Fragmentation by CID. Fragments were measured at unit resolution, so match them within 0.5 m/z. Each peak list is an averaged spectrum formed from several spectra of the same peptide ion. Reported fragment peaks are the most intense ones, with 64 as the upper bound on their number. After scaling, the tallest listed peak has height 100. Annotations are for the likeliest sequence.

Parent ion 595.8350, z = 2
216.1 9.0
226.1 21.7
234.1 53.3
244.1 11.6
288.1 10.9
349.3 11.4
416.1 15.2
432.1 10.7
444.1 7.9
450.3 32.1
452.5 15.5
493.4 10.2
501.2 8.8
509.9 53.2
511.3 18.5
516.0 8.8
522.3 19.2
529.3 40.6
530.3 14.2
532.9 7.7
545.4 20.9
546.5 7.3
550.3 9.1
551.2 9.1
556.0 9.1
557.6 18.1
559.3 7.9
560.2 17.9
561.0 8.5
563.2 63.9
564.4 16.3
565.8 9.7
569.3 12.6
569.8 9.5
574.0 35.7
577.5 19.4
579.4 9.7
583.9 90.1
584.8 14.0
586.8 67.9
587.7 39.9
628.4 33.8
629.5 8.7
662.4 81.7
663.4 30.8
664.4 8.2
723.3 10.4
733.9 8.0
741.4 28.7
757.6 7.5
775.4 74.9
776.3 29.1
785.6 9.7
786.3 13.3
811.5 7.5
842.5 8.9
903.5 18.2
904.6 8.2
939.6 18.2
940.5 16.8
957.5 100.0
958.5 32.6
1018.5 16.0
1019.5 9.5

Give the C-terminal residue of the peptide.
That is lysine (K).

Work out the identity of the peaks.
ion	m/z
y2-H2O	216.1
y2	234.1
b3	288.1
b4	416.1
y4	450.3
y9 2+	509.9
b5-H2O	511.3
b5	529.3
b5 iso1	530.3
y10 2+	545.4
y5	563.2
precursor-H2O 2+	586.8
b6	628.4
b6 iso1	629.5
y6	662.4
y6 iso1	663.4
b7	741.4
y7-H2O	757.6
y7	775.4
y7 iso1	776.3
b8	842.5
y8	903.5
y8 iso1	904.6
b9	957.5
b9 iso1	958.5
y9	1018.5
y9 iso1	1019.5

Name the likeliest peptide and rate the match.
TADKLVLTDSK (prob. 99%)

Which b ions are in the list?
b3, b4, b5, b6, b7, b8 and b9.